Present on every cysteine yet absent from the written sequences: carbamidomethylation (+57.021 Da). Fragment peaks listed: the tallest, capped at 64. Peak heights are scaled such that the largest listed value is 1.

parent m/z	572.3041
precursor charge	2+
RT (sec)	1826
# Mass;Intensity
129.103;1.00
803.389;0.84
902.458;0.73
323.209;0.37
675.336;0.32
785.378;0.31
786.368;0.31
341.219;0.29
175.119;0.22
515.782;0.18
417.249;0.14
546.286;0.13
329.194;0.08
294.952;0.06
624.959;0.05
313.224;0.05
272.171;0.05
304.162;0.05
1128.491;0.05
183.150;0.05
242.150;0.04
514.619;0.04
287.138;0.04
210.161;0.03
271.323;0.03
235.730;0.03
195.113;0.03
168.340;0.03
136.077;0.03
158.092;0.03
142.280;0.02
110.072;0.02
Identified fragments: 175.119 [y1 +R], 304.162 [y2 +E], 417.249 [y3 +I], 546.286 [y4 +E], 675.336 [y5 +E], 803.389 [y6 +Q], 902.458 [y7 +V], 515.782 [y8++ +K], 242.150 [b2 +[Acetyl]-AK], 341.219 [b3 +V], 158.092 [y1-NH3], 287.138 [y2-NH3], 785.378 [y6-H2O], 786.368 [y6-NH3], 323.209 [b3-H2O], 313.224 [a3]
Candidates:
#1 [Acetyl]-AKVQEEIER - near certain, 99%
Error: +0.4 ppm
Share of listed intensity explained: 72%
Cleavages seen: 8 of 8
Order not fixed by the main ion series: none

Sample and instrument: Derived from Homo sapiens. Frag. method: HCD.